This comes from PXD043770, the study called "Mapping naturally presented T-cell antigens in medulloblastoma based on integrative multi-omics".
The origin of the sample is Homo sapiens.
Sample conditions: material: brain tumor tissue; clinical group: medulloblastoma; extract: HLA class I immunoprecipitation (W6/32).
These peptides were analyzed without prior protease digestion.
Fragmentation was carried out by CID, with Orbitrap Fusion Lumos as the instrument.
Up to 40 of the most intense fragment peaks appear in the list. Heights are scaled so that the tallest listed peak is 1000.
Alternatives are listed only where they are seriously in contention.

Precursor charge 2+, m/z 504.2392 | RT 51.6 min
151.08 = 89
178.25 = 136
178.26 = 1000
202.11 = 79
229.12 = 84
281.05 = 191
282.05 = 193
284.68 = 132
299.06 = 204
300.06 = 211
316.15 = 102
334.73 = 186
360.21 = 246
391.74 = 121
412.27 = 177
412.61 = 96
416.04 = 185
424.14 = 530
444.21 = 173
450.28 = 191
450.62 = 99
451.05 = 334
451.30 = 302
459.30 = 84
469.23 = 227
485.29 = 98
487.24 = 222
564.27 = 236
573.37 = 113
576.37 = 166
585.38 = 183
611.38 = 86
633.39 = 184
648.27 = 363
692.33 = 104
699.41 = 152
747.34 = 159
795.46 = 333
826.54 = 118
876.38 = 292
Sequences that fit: {"SEVQGM(ox)VEL": "99%"}
Precursor error: -0.3 ppm
Backbone bonds with an ion: 5 of 8
Species: Homo sapiens
Neutral mass: 1006.464 Da
Stretches of unproven order: S1-V3, G5-M6
Peak identities:
  316.15 b3
  360.21 y3
  444.21 b4
  564.27 y5
  648.27 b6
  692.33 y6
  747.34 b7
  876.38 b8